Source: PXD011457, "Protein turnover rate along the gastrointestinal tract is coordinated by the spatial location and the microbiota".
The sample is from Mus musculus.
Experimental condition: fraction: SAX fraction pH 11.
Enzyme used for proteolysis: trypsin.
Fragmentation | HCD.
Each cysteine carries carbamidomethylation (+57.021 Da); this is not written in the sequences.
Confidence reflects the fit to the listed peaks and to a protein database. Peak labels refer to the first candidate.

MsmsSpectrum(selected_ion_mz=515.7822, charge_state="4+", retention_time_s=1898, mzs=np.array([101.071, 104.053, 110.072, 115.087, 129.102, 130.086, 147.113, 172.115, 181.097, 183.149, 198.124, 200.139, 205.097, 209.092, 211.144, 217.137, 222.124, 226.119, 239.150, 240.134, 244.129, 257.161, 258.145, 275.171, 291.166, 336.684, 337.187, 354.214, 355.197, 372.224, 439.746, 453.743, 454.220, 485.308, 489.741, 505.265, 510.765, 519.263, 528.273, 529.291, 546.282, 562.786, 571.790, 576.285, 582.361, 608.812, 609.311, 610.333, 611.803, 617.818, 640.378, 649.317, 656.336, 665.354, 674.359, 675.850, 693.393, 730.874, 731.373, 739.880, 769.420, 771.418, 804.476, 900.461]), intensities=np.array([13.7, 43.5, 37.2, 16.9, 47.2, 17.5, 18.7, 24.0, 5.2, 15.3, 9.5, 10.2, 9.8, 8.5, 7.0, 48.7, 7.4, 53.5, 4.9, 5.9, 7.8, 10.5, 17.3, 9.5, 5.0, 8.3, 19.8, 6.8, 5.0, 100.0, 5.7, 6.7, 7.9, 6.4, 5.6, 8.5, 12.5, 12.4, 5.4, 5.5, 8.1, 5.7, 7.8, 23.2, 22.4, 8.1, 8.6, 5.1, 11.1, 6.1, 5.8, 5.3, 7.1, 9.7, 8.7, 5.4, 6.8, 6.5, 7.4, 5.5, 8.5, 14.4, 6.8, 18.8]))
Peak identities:
- 147.113: y1 +K
- 275.171: y2 +Q
- 372.224: y3 +P
- 485.308: y4 +L
- 582.361: y5 +P
- 529.291: b4
- 771.418: b6 +IE
- 900.461: b7 +E
- 519.263: b8(2+) +H
- 576.285: b9(2+) +N
- 611.803: b10(2+) +A
- 675.850: b11(2+) +K
- 739.880: b12(2+) +Q
- 129.102: y1-H2O
- 130.086: y1-NH3
- 257.161: y2-H2O
- 258.145: y2-NH3
- 354.214: y3-H2O
- 355.197: y3-NH3
- 693.393: y6-NH3
- 730.874: b12-H2O(2+)
- 731.373: b12-NH3(2+)
- 217.137: a2
- 183.149: int(PL-CO)
- 198.124: int(QP-CO)
- 200.139: int(AK)
- 211.144: int(PL)
- 226.119: int(QP)
- 101.071: imm. Q
- 104.053: imm. M
- 110.072: imm. H
Call: MLQRIEEHNAKQPLPQK
P(correct): 99%
Modifications: none
Formula: C89H150N28O26S
Calculated mass: 2059.0997 Da
Precursor mass error: +0.0 ppm
Explained intensity: 69%
Bond coverage: 12 of 16
Protein match: Ketohexokinase (Khk, P97328)
Position in protein: 149-165
Protein's organism: Mus musculus
Neutral mass: 2059.100 Da
Residues whose order the peaks leave open: M1-R4, I5-E6